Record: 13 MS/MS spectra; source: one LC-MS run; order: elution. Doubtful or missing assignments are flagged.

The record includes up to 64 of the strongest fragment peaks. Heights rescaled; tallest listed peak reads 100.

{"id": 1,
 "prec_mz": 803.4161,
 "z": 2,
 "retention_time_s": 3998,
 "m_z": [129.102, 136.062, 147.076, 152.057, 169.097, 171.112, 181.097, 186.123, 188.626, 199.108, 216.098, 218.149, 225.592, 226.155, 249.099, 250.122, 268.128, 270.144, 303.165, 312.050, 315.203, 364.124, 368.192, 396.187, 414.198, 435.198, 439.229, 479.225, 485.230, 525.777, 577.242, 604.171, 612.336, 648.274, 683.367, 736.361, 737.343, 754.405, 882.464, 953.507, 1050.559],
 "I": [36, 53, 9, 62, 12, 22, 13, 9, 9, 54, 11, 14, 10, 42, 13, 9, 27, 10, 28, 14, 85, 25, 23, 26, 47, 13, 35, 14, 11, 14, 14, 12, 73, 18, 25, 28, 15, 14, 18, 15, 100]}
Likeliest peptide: AAPTSQPAGAAAPAEPKA (very likely)
Peak labels: 218.149 y2, 315.203 y3, 612.336 y6, 683.367 y7, 754.405 y8, 882.464 y10, 953.507 y11, 1050.559 y12, 525.777 y12 2+, 270.144 int(APT), 368.192 int(PAGAA), 414.198 int(PTSQ), 439.229 int(PAGAAA)

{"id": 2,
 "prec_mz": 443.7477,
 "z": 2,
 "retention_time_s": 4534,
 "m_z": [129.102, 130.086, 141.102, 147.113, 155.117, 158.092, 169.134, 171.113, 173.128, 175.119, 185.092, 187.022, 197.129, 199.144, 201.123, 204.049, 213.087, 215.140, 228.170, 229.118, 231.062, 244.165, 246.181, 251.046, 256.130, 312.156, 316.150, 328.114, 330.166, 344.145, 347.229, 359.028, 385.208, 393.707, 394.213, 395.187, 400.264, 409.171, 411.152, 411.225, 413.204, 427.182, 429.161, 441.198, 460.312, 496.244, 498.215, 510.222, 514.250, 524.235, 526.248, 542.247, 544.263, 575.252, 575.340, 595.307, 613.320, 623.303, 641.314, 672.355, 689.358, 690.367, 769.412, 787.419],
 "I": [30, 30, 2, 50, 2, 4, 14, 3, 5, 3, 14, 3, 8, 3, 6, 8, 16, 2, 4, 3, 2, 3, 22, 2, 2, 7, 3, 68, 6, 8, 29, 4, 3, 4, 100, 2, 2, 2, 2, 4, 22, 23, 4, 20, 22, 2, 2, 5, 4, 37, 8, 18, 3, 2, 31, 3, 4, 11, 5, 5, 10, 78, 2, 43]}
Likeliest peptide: VPDDITVK (near certain)
Peak labels: 147.113 y1, 246.181 y2, 347.229 y3, 460.312 y4, 575.340 y5, 690.367 y6, 787.419 y7, 394.213 y7 2+, 197.129 b2, 312.156 b3, 427.182 b4, 641.314 b6, 129.102 y1-H2O, 130.086 y1-NH3, 228.170 y2-H2O, 672.355 y6-H2O, 769.412 y7-H2O, 385.208 y7-H2O 2+, 409.171 b4-H2O, 623.303 b6-H2O, 169.134 a2, 613.320 a6, 173.128 int(TV-CO), 185.092 int(PD-CO), 201.123 int(TV), 213.087 int(PD), 215.140 int(IT), 229.118 int(DI), 231.062 int(DD), 328.114 int(PDD), 330.166 int(DIT), 344.145 int(DDI), 441.198 int(PDDI), 542.247 int(PDDIT)

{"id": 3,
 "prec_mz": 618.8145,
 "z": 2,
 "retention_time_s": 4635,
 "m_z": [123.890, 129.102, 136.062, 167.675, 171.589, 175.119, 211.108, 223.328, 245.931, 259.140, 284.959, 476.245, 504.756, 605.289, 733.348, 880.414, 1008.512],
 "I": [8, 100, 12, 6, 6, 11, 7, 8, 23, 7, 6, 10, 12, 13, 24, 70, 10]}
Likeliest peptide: KDLGFIDEGSR (toss-up)
Peak labels: 175.119 y1, 880.414 y8

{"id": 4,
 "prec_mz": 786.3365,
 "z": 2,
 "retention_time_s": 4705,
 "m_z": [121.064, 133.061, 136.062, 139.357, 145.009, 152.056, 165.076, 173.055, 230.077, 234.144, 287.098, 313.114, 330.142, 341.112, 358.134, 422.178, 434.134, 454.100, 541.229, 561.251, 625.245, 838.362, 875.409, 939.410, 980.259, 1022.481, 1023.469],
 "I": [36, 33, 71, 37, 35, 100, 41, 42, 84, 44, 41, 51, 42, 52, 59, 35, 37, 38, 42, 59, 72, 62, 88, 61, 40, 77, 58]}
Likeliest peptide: GN[Deamidated]NAQFTNVEDM[Oxidation]SK (very likely)
Peak labels: 234.144 y2, 625.245 y5, 838.362 y7, 939.410 y8, 173.055 b2, 287.098 b3, 358.134 b4, 561.251 y5-CH4SO, 875.409 y8-CH4SO, 1022.481 y9-CH4SO, 341.112 b4-NH3, 330.142 a4

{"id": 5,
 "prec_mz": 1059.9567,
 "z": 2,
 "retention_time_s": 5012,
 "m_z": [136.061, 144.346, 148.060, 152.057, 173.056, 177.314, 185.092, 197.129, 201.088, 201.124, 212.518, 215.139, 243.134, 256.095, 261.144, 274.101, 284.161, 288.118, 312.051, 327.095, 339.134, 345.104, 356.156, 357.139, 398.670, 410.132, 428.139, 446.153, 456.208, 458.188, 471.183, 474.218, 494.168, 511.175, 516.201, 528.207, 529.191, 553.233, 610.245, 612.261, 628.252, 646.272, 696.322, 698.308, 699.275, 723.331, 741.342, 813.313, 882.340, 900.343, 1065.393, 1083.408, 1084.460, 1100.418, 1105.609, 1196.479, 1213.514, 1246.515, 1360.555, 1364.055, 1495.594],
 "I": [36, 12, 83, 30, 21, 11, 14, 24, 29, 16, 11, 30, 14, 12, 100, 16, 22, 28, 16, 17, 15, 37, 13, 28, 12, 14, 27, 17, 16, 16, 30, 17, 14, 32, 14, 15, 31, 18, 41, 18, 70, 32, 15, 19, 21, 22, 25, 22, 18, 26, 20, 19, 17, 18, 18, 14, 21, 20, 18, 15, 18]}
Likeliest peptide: GDGDTTVIGGPSGNDGGNSAEIE (very likely)
Peak labels: 148.060 y1, 261.144 y2, 1246.515 y13, 1360.555 y15, 173.056 b2, 345.104 b4, 446.153 b5, 646.272 b7, 243.134 y2-H2O, 327.095 b4-H2O, 428.139 b5-H2O, 529.191 b6-H2O, 628.252 b7-H2O, 741.342 b8-H2O, 256.095 int(GDT-H2O), 274.101 int(GDT), 288.118 int(SAE), 356.156 int(PSGN), 471.183 int(PSGND), 528.207 int(PSGNDG)

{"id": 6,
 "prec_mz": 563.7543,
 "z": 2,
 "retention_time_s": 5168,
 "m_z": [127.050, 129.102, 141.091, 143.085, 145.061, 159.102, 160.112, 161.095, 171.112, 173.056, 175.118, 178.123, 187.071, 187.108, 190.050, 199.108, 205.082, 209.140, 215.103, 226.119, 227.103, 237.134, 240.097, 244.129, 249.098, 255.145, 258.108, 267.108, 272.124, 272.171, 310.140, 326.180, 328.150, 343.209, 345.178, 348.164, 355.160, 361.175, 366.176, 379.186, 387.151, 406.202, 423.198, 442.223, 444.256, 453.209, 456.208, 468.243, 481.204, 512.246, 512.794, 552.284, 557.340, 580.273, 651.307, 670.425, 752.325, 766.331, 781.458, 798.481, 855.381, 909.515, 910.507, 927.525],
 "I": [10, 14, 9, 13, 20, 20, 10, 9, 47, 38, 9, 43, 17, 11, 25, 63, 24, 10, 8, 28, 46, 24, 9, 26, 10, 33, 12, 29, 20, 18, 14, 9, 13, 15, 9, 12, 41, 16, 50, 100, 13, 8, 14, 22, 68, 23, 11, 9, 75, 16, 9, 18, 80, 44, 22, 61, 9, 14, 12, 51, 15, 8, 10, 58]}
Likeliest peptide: DGVDVEHVADA (very likely)
Peak labels: 205.082 y2, 512.246 y5, 855.381 y8, 173.056 b2, 272.124 b3, 387.151 b4, 752.325 b7, 187.071 y2-H2O, 258.108 y3-H2O, 145.061 a2, 244.129 a3

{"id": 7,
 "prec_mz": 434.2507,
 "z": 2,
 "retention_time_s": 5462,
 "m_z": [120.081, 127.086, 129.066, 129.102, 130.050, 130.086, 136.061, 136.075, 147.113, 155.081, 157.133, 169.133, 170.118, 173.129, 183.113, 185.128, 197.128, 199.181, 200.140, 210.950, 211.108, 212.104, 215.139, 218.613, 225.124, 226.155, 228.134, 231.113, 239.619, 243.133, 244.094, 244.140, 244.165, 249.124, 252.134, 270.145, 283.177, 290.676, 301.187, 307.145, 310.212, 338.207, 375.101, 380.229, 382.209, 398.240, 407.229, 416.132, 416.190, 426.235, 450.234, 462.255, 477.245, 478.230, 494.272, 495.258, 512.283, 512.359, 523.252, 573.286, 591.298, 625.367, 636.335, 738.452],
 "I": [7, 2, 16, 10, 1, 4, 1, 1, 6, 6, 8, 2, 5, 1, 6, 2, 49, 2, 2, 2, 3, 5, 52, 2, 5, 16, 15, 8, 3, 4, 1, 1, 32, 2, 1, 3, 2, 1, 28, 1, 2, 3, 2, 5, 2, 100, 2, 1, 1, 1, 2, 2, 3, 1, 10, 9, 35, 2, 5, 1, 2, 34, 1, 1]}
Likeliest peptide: EIINPGPK (near certain)
Peak labels: 147.113 y1, 244.165 y2, 301.187 y3, 398.240 y4, 512.283 y5, 625.367 y6, 738.452 y7, 243.133 b2, 129.102 y1-H2O, 130.086 y1-NH3, 226.155 y2-H2O, 283.177 y3-H2O, 380.229 y4-H2O, 495.258 y5-NH3, 225.124 b2-H2O, 338.207 b3-H2O, 215.139 a2, 127.086 int(PG-CO), 155.081 int(PG), 200.140 int(IN-CO), 212.104 int(NP), 228.134 int(IN), 252.134 int(PGP), 382.209 int(INPG)

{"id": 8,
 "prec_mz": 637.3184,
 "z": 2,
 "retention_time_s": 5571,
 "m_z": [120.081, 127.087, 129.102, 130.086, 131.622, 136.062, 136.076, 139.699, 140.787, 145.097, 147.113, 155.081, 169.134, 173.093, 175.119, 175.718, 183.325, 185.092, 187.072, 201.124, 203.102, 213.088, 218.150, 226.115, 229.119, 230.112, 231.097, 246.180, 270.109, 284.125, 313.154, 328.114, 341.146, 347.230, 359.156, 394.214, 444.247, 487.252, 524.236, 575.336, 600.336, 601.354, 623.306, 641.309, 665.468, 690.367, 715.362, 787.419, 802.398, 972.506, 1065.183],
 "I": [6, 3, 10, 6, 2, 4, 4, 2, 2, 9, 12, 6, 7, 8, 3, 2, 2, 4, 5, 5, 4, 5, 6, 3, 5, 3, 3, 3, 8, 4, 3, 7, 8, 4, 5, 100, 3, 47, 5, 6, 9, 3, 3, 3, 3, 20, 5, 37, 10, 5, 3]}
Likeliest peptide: ATEGLSDIPGDAK (near certain)
Peak labels: 147.113 y1, 218.150 y2, 487.252 y5, 600.336 y6, 715.362 y7, 802.398 y8, 972.506 y10, 173.093 b2, 359.156 b4, 129.102 y1-H2O, 130.086 y1-NH3, 201.124 y2-NH3, 155.081 b2-H2O, 284.125 b3-H2O, 341.146 b4-H2O, 145.097 a2, 270.109 int(PGD)

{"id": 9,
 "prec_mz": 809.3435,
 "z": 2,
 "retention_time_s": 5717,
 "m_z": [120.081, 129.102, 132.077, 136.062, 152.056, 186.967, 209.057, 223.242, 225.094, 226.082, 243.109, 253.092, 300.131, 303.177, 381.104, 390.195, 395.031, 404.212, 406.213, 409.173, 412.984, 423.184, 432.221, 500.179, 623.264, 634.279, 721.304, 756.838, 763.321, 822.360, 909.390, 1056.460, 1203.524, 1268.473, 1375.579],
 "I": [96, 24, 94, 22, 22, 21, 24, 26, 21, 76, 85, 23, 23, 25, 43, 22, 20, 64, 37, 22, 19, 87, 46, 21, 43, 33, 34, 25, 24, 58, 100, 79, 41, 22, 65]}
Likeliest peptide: NQGDFFSTSSDEQR (near certain)
Peak labels: 303.177 y2, 432.221 y3, 634.279 y5, 721.304 y6, 822.360 y7, 909.390 y8, 1056.460 y9, 1203.524 y10, 1375.579 y12, 243.109 b2, 300.131 b3, 226.082 b2-NH3, 120.081 imm F

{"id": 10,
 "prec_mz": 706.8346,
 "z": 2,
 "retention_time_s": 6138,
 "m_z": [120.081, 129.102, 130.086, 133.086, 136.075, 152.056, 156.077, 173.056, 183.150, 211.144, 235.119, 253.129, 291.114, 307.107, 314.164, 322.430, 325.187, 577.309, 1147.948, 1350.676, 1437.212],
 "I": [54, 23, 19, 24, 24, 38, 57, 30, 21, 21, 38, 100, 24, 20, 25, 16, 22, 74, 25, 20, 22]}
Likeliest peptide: DGAGQM[Oxidation]FIPLNPH (likely)
Peak labels: 156.077 y1, 253.129 y2, 577.309 y5, 173.056 b2, 235.119 y2-H2O, 183.150 int(IP-CO), 211.144 int(IP), 325.187 int(PLN), 120.081 imm F

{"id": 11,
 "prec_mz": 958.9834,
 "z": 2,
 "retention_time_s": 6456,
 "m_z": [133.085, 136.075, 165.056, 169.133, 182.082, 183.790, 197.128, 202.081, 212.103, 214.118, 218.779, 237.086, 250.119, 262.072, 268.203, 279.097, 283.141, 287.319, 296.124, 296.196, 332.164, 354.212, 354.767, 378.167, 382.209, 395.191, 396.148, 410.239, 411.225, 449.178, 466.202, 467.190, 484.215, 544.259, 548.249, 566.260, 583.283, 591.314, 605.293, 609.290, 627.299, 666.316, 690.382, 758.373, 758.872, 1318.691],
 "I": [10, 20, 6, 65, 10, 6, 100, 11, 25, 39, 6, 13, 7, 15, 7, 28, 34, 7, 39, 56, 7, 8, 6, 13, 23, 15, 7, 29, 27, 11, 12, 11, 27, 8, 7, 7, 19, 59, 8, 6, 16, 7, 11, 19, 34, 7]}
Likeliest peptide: SNPNAVSLEDTVVPVVNY (very likely)
Peak labels: 182.082 y1, 296.124 y2, 395.191 y3, 591.314 y5, 690.382 y6, 202.081 b2, 484.215 b5, 583.283 b6, 279.097 y2-NH3, 378.167 y3-NH3, 396.148 b4-NH3, 466.202 b5-H2O, 467.190 b5-NH3, 566.260 b6-NH3, 283.141 int(PNA), 296.196 int(VVP), 382.209 int(PNAV), 410.239 int(PVVN), 136.075 imm Y

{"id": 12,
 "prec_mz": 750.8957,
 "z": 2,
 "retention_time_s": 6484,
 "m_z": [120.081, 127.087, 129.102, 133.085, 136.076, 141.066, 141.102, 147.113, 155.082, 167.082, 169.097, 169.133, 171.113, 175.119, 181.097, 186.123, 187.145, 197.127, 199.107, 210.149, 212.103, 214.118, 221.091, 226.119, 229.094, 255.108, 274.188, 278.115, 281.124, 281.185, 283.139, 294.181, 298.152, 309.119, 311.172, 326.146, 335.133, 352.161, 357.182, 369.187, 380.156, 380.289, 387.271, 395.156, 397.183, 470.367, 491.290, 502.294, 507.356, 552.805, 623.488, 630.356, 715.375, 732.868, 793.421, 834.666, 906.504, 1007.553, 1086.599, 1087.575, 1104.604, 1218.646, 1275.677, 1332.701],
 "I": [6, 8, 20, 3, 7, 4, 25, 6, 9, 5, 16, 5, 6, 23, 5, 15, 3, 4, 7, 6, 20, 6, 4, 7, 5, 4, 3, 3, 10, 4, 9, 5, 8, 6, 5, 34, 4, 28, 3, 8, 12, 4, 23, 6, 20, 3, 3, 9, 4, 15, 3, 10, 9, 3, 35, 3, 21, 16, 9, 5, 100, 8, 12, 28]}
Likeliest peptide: APGGNPTLYQDLVR (near certain)
Peak labels: 175.119 y1, 274.188 y2, 387.271 y3, 502.294 y4, 630.356 y5, 793.421 y6, 906.504 y7, 1007.553 y8, 1104.604 y9, 552.805 y9 2+, 1218.646 y10, 1275.677 y11, 1332.701 y12, 715.375 y13 2+, 169.097 b2, 226.119 b3, 283.139 b4, 397.183 b5, 1086.599 y9-H2O, 1087.575 y9-NH3, 380.156 b5-NH3, 141.102 a2, 369.187 a5, 127.087 int(PG-CO), 155.082 int(PG), 171.113 int(PT-CO), 181.097 int(PT-H2O), 199.107 int(PT), 212.103 int(NP), 229.094 int(GGN), 326.146 int(PGGN), 136.076 imm Y

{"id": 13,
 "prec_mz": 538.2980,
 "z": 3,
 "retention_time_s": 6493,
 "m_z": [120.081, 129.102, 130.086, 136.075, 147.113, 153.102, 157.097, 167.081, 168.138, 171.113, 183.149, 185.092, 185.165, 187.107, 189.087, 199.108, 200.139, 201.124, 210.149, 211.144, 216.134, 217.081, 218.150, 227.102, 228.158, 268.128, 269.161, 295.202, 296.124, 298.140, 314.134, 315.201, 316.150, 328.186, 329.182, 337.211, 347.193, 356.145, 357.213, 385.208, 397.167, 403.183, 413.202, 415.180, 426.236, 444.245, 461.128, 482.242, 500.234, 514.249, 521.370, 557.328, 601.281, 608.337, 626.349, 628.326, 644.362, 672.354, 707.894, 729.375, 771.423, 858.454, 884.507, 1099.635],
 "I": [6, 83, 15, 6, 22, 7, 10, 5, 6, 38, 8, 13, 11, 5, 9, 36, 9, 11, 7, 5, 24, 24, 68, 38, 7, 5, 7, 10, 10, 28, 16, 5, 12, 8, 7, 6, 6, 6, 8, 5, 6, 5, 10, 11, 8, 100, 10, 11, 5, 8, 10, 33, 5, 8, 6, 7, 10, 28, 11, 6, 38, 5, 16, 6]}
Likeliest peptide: TPSEVSKIVDIPEAK (near certain)
Peak labels: 147.113 y1, 218.150 y2, 347.193 y3, 444.245 y4, 557.328 y5, 672.354 y6, 771.423 y7, 884.507 y8, 1099.635 y10, 707.894 y13 2+, 199.108 b2, 415.180 b4, 514.249 b5, 601.281 b6, 729.375 b7, 129.102 y1-H2O, 130.086 y1-NH3, 200.139 y2-H2O, 201.124 y2-NH3, 329.182 y3-H2O, 426.236 y4-H2O, 268.128 b3-H2O, 397.167 b4-H2O, 171.113 a2, 157.097 int(PS-CO), 167.081 int(PS-H2O), 183.149 int(IP-CO), 185.092 int(PS), 187.107 int(VS), 189.087 int(SE-CO), 211.144 int(IP), 216.134 int(SK), 217.081 int(SE), 227.102 int(PE), 296.124 int(PSE-H2O), 298.140 int(PEA), 314.134 int(PSE), 315.201 int(VSK), 316.150 int(SEV), 328.186 int(IVD), 403.183 int(SEVS), 413.202 int(PSEV), 500.234 int(PSEVS), 628.326 int(PSEVSK)

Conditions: The sample: strain: CEA10; material: resting conidia. Enzyme used for proteolysis: trypsin. Acquisition instrument: Q Exactive.